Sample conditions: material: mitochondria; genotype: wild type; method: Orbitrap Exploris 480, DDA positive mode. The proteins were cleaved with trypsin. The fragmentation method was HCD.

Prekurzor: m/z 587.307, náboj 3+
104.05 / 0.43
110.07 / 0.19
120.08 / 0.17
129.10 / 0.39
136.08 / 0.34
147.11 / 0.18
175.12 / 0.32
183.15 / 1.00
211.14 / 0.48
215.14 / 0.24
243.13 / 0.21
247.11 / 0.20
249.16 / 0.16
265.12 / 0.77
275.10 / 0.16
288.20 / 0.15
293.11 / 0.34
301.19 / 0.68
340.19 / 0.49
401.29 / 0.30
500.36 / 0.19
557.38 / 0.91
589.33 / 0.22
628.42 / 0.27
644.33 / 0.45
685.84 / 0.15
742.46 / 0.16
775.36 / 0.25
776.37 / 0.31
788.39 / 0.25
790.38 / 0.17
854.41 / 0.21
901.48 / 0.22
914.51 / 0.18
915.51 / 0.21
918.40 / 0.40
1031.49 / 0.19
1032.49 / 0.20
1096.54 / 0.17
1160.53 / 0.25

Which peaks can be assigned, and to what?
557.38 [y5], 644.33 [b6], 104.05 [imm M], 175.12 [y1], 401.29 [y3], 628.42 [y6], 775.36 [b7], 500.36 [y4], 914.51 [y9], 742.46 [y7], 288.20 [y2]

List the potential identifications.
KELDSAMAGDNAGVLLR, very high